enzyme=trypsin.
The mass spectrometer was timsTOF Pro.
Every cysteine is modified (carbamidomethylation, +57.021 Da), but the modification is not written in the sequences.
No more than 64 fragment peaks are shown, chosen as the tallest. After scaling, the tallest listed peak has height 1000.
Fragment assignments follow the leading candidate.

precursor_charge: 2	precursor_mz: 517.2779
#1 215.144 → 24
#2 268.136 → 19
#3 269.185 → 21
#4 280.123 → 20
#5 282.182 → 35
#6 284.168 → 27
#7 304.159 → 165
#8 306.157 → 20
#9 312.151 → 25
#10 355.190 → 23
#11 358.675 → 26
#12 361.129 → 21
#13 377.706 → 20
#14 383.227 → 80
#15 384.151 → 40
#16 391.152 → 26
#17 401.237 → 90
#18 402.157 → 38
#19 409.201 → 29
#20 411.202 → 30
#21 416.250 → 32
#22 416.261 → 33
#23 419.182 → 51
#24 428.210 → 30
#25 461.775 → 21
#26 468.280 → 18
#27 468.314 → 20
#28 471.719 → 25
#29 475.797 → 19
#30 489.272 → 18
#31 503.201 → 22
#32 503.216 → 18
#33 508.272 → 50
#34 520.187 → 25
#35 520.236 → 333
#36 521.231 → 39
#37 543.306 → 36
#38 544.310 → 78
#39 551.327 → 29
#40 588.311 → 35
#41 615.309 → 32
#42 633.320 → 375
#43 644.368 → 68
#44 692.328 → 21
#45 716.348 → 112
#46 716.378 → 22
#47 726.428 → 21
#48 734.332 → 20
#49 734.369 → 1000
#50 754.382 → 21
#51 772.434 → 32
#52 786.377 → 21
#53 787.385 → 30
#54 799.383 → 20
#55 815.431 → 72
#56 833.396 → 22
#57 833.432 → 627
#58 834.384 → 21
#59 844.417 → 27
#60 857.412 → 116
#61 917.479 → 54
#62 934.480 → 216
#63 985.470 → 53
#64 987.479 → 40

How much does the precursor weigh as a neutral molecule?
1032.541 Da, which is the difference m/z − 1.00728 multiplied by 2.

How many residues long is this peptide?
Residues: 9.

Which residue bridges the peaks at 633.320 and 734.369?
The spacing of 101.049 matches threonine (T), whose residue mass is 101.048.

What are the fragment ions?
y_2 +ER at 304.16, y_3 +D at 419.18, y_4 +T at 520.24, y_5 +L at 633.32, y_6 +T at 734.37, y_7 +V at 833.43, y_8 +T at 934.48, b_4 at 401.24, y_3-NH3 at 402.16, y_4-NH3 at 503.22, y_5-H2O at 615.31, y_6-H2O at 716.35, y_7-H2O at 815.43, b_3-H2O at 282.18, b_4-H2O at 383.23, prec-H2O^2+ at 508.27

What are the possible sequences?
VTVTLTDER (very strong)

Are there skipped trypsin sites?
Missed sites: 0.

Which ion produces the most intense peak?
m/z 734.369, ion y_6, the last 6 residues (TLTDER), charge 1+.